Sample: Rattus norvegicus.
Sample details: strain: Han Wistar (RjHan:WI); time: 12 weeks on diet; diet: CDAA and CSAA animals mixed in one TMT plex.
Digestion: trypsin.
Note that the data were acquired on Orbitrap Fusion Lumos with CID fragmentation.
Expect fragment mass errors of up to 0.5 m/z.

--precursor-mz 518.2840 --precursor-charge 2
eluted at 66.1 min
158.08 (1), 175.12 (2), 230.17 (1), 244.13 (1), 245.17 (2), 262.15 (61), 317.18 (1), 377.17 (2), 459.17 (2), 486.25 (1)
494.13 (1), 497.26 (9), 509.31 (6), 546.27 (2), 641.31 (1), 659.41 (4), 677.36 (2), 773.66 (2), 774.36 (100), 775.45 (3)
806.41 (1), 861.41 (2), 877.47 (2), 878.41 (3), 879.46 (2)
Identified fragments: y1 +R (175.12); y2 +S (262.15); b5 (774.36); b6 +S (861.41); y2-NH3 (245.17); y6-H2O (659.41); p-H2O 2+ (509.31); b5 isotope (775.45)
Best hit: (tmt)-ETISNSR
Est. probability: 50%
Next best: something unlisted - 50%